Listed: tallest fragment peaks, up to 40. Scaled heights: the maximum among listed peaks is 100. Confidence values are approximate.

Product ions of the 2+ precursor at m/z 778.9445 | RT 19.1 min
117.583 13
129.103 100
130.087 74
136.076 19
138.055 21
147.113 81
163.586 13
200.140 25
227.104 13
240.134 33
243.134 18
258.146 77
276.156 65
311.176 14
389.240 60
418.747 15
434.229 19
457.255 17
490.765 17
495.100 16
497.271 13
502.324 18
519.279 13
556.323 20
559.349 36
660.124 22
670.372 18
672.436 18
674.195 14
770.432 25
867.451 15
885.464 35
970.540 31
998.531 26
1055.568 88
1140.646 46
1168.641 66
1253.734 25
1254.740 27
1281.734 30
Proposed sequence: RAAASVNQSLGLLEK (prob. 99%)
Calculated mass: 1555.8682 Da | Precursor error: +4.0 ppm | Bonds covered: 9 of 14 | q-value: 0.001 | From protein: Fumarate hydratase class II (fumC, A0A0K2GC26) | Position in protein: 68-82 | Protein's organism: Nitrospira moscoviensis | Neutral mass: 1555.874 Da | Stretches of unproven order: R1-S5, Q8-S9
Assigned peaks: 147.11 y1, 276.16 y2, 389.24 y3, 502.32 y4, 559.35 y5, 672.44 y6, 457.26 b5, 556.32 b6, 670.37 b7, 885.46 b9, 998.53 b10, 1055.57 b11, 1168.64 b12, 1281.73 b13, 129.10 y1-H2O, 130.09 y1-NH3, 258.15 y2-H2O, 867.45 b9-H2O, 434.23 b9-H2O++, 490.77 b10-H2O++, 519.28 b11-H2O++, 1253.73 a13, 770.43 p-NH3++, 243.13 internal LE, 1254.74 a13 isotope

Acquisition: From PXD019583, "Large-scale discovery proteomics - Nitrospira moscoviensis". The sample comes from Nitrospira moscoviensis. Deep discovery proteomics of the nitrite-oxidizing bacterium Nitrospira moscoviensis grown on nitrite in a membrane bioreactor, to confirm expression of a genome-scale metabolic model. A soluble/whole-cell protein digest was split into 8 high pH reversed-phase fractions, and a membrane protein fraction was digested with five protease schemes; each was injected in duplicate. The sample: strain: M-1; genome: NZ_CP011801.1; material: cells; medium: NOB mineral salts medium with nitrite; setting: membrane bioreactor, steady state; extract: membrane protein fraction (DDM solubilised). Protein cleavage by trypsin. Spectra from Q Exactive.